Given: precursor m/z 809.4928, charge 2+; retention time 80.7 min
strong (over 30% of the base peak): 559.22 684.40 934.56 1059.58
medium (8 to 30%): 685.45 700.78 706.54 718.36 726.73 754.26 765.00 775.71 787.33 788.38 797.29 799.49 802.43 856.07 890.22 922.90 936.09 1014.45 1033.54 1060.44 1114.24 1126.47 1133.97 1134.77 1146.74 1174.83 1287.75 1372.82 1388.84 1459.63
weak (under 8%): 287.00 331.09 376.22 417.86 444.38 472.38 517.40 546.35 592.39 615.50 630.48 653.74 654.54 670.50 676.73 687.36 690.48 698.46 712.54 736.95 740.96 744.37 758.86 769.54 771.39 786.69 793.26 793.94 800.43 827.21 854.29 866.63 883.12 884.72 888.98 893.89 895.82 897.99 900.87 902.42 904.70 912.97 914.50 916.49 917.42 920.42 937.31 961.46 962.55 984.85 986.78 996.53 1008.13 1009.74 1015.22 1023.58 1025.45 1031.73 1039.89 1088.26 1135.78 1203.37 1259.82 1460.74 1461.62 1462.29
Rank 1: (tmt)-TLDFIDVLLLAR
ID confidence: 0.99
Modifications: a TMT 6/10/11-plex tag on the N-terminus
Theoretical neutral mass: 1616.9704 Da
Bonds covered: 10 of 11
Protein: Ultra-long-chain fatty acid omega-hydroxylase (CYP4F22, Q6NT55)
Protein positions: 302-313
Species: Homo sapiens
Measured neutral mass: 1616.971 Da
Explained peaks: 472.38 (y(4)), 684.40 (y(6)), 799.49 (y(7)), 1059.58 (y(9)), 1174.83 (y(10)), 1287.75 (y(11)), 331.09 (b(1)), 444.38 (b(2)), 559.22 (b(3)), 706.54 (b(4)), 934.56 (b(6)), 1033.54 (b(7)), 1146.74 (b(8)), 1259.82 (b(9)), 1372.82 (b(10)), 916.49 (b(6)-H2O), 685.45 (y(6) isotope), 1060.44 (y(9) isotope)

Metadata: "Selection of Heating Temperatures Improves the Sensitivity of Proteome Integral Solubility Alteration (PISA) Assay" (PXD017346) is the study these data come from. The sample was taken from Homo sapiens. The digestion used trypsin. For these measurements the instrument was Orbitrap Fusion and fragmentation was done by CID. Fragments were measured at unit resolution, so match them within 0.5 m/z.